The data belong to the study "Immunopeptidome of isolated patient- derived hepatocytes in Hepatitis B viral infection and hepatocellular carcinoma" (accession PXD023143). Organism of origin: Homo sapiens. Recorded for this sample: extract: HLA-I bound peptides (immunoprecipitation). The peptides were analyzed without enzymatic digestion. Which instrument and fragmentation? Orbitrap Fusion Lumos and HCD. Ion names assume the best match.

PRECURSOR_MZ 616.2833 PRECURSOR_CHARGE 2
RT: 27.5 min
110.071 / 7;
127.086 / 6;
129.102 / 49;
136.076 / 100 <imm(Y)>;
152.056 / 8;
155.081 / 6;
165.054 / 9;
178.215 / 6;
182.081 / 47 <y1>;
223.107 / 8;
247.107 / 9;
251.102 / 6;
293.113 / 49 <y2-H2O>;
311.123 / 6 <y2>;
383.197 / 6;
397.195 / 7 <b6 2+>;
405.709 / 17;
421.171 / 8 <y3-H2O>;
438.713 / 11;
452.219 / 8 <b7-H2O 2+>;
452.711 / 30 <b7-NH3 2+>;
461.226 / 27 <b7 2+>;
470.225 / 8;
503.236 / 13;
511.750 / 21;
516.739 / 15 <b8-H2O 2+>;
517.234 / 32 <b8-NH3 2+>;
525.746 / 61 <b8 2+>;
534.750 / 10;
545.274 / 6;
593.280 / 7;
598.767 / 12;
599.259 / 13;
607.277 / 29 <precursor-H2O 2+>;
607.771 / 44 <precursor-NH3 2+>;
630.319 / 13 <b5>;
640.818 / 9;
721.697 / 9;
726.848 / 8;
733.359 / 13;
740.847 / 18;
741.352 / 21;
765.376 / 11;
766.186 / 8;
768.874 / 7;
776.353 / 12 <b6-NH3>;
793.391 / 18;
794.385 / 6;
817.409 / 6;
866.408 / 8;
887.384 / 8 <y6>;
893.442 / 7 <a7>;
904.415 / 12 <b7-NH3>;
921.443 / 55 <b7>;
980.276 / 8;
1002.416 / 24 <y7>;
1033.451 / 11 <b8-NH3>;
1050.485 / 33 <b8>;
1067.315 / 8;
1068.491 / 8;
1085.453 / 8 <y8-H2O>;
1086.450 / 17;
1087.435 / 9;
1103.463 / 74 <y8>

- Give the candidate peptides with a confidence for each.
  * KTDREYQEY (99%)

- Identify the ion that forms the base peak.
  m/z 136.076 is labelled imm(Y), which refers to the immonium ion of tyrosine.